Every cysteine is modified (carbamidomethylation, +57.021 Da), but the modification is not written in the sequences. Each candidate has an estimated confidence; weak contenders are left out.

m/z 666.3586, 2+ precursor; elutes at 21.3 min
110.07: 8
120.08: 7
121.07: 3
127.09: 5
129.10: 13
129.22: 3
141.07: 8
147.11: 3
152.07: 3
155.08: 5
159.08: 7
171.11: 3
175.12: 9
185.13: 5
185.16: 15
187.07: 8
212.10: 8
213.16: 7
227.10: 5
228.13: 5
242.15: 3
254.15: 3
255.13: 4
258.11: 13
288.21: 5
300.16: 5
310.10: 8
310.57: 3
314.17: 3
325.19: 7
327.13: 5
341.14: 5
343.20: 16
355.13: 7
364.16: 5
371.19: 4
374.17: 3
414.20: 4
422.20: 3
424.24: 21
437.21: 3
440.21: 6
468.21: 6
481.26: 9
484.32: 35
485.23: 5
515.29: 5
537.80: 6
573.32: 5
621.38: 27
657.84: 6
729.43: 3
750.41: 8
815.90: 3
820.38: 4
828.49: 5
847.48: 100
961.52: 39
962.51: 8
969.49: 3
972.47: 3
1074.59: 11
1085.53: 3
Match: AN[Deamidated]ALNPEHPVLR
Posterior probability: 98%
Elemental formula: C58H94N18O18 | Error: +2.5 ppm | Source protein: Pyruvate:ferredoxin oxidoreductase (nifJ, B0MBA7) | Residues: 205-216 | Species: Anaerostipes caccae | Precursor neutral mass: 1330.703 Da
Matched peaks:
847.48  y(7)
961.52  y(8)
484.32  y(4)
621.38  y(5)
424.24  y(7)²⁺
343.20  a(4)
185.16  int(VL-CO)
258.11  b(3)
1074.59  y(9)
175.12  y(1)
481.26  y(8)²⁺
187.07  b(2)
110.07  imm H
212.10  int(NP)
750.41  y(6)
213.16  int(VL)
325.19  int(LNP)
159.08  a(2)
657.84  parent-NH3²⁺
537.80  y(9)²⁺
468.21  b(5)-NH3
228.13  int(LN)
185.13  int(AL)
485.23  b(5)
227.10  int(PE)
341.14  int(NPE)
300.16  int(N[Deamidated]AL)
364.16  int(PEH)
573.32  y(10)²⁺
288.21  y(2)
371.19  b(4)
414.20  int(N[Deamidated]ALN)

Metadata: Organisms in this study: Anaerostipes caccae and Pseudoramibacter alactolyticus. Recorded for this sample: material: cells; time: mid-exponential phase. The sample was digested using trypsin. MS2 spectra: HCD, acquired on Q Exactive.